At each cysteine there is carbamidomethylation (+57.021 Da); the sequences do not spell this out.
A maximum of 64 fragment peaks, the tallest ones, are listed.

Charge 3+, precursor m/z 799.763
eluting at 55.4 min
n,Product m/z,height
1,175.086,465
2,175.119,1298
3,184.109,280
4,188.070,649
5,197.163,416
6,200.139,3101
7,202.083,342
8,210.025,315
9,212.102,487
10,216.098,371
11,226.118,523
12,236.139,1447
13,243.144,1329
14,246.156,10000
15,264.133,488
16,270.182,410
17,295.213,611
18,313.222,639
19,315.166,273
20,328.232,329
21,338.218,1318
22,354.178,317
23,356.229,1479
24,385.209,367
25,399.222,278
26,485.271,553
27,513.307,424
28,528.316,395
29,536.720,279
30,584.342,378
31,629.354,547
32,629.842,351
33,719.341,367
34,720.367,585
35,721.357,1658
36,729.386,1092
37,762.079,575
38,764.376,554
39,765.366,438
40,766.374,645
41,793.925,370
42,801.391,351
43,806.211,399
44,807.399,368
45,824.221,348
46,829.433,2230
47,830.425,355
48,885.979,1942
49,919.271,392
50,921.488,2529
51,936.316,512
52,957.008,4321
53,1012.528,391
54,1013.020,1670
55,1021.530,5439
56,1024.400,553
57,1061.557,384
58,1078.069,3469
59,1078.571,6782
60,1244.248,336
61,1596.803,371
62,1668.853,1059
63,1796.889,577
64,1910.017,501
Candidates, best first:
#1 (carb)-AKLEAAIAEAEERGELALKDAR (0.98)
Modified residues: carbamylation on the N-terminus
Protein: Keratin, type II cytoskeletal 7 (KRT7, P08729)
Residues: 330-351
Residues the ladder does not order: A1-K2, A8-E9, A10-E11, E12-D20
Identified fragments: 175.119 y1 | 226.118 b2-NH3 | 236.139 y4-H2O++ | 243.144 b2 | 246.156 y2 | 313.222 ALK internal | 315.166 KDA internal | 328.232 a3 | 338.218 b3-H2O | 356.229 b3 | 385.209 LEAA internal | 485.271 b4 | 629.354 y11++ | 729.386 y13++ | 829.433 y15++ | 885.979 y16++ | 921.488 y17++ | 957.008 y18++ | 1012.528 y19-H2O++ | 1013.020 y19-NH3++ | 1021.530 y19++ | 1078.069 y20++ | 1078.571 y20++ isotope

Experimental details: The sample analysed here came from Homo sapiens. Experimental condition: material: lung tissue; clinical group: adjacent non-tumor lung; method: label-free LC-MS/MS, Q Exactive, basic reversed-phase fractionation; fraction: bRPLC fraction 02. Digested with trypsin. Fragment ions were generated by HCD.